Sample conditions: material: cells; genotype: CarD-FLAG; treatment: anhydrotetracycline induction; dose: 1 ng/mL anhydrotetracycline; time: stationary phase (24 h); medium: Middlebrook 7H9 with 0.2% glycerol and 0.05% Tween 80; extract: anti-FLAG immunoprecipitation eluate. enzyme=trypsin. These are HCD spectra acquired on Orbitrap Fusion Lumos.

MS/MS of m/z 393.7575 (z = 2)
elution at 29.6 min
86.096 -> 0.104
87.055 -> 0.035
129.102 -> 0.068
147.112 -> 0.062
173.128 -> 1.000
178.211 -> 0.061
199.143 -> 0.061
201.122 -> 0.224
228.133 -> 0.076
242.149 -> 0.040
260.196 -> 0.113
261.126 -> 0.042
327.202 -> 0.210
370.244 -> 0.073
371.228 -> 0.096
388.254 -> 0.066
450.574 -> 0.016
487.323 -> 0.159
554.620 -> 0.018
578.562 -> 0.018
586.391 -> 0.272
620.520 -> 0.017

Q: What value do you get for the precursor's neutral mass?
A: Computed: 785.500 Da. Method: (m/z − 1.00728) × 2.

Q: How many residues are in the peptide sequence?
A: Its length is 7 residues.

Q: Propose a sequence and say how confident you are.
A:
1) SLVVQLK, 99%

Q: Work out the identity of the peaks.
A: y(1) = 147.112, y(2) = 260.196, y(3) = 388.254, y(4) = 487.323, y(5) = 586.391, b(2) = 201.122, y(1)-H2O = 129.102, y(3)-H2O = 370.244, y(3)-NH3 = 371.228, a(2) = 173.128, int VV = 199.143, int VQ = 228.133, int QL = 242.149, int VVQ = 327.202, immonium L/I = 86.096

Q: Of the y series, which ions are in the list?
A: y1, y2, y3, y4 and y5.